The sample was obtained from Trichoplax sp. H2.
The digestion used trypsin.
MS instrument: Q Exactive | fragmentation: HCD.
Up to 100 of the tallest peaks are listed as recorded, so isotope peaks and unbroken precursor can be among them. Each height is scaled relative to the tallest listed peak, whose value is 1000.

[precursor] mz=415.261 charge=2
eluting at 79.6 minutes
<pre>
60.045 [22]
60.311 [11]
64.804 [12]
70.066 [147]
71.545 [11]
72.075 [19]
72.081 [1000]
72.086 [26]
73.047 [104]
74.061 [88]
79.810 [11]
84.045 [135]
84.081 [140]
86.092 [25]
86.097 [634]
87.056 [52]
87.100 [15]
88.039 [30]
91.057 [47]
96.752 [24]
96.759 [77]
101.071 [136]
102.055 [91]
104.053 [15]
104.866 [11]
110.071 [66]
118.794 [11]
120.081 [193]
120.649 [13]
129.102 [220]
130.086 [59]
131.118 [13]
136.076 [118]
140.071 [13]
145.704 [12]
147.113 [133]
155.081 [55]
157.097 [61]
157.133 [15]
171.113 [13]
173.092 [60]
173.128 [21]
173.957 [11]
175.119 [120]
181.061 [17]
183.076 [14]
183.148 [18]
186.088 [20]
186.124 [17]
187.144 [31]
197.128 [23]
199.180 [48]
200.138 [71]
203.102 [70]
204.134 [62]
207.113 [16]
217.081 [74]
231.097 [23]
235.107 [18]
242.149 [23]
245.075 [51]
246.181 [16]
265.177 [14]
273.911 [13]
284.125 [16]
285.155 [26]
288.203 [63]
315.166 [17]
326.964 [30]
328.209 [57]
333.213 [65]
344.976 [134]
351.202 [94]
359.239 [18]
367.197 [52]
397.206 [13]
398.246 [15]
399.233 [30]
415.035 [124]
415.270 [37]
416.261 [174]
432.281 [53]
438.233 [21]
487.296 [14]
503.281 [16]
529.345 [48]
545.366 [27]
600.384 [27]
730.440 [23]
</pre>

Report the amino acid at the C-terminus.
Lysine, written K.

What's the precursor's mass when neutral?
828.507 Da, i.e. (m/z − 1.00728) × 2.

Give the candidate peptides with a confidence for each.
VGQIVSVK
Estimated confidence: confident

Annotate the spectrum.
60.05 -> imm. S | 72.08 -> imm. V | 84.05 -> imm. Q-NH3 | 84.08 -> imm. K-NH3 | 86.10 -> imm. L/I | 87.10 -> imm. L/I M+1 | 101.07 -> imm. Q | 129.10 -> a2 | 130.09 -> y1-NH3 | 147.11 -> y1 | 157.10 -> b2 | 186.09 -> int. GQ | 242.15 -> int. QI | 246.18 -> y2 | 285.16 -> b3 | 328.21 -> y6-H2O++ | 333.21 -> y3 | 432.28 -> y4 | 545.37 -> y5 | 730.44 -> y7